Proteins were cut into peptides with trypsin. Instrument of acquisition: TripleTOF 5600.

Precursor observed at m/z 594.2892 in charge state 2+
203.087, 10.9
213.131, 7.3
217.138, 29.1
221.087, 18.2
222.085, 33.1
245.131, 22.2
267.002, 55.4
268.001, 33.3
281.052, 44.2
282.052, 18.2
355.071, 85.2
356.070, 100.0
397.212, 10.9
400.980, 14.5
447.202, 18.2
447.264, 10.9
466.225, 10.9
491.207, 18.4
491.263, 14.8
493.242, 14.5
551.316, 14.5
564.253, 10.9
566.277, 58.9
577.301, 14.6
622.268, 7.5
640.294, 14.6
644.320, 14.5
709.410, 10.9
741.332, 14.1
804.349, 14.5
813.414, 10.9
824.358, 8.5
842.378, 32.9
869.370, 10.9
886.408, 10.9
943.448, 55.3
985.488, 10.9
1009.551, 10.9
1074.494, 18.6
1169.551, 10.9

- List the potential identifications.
  LMTTTENYSK
Match probability: 90%

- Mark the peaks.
  217.138 -> a2, 245.131 -> b2, 397.212 -> y3, 493.242 -> y4-H2O, 640.294 -> y5, 741.332 -> y6, 842.378 -> y7, 943.448 -> y8, 1074.494 -> y9

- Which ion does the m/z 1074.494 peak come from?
  mz=1074.494; ion=y9; description=the last 9 residues (MTTTENYSK), charge 1+

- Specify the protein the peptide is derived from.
  Aquaporin 8b (LOC118938329, A0A8C7QQP7), residues 130 to 139 (shared; other genes: 4).